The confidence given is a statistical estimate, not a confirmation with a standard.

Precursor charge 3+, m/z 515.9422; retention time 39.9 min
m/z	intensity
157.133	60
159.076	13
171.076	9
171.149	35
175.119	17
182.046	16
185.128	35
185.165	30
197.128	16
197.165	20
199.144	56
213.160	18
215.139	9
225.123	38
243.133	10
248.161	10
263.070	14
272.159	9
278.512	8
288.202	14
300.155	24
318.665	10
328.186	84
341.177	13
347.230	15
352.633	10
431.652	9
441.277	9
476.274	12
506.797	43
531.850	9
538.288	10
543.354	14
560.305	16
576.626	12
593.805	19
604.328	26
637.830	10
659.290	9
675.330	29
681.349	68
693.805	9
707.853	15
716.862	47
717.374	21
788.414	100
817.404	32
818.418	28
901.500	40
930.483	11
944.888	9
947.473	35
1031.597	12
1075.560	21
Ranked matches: {"LASAQKEDVQESIK": "confident"}
Modified residues: none | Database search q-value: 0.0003 | From protein: HupH hydrogenase expression protein C-terminal domain-containing protein (aq_669, O66900) | Position in protein: 98-111 | Observed mass: 1544.805 Da | Order not shown by the fragments: A4-Q5, D8-V9, S12-K14
Fragment ions:
ion	m/z
a2	157.133
b2	185.128
b3	272.159
y3	347.230
y4	476.274
y9++	538.288
y10-NH3++	593.805
y5	604.328
y11++	637.830
y12++	681.349
y13-H2O++	707.853
y13++	716.862
y7	818.418
y8	947.473
y9	1075.560
Probably co-isolated: KILDENGLK/2 at m/z 515.30, with y5 560.305, y6 675.330, y7 788.414, y8 901.500

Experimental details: Biological source: Aquifex aeolicus. Sample details: strain: VF5; material: cells; medium: SME mineral medium with H2/CO2 and thiosulfate; time: late exponential phase; extract: soluble fraction. Peptides were generated by digestion with trypsin. Setup: Q Exactive, HCD.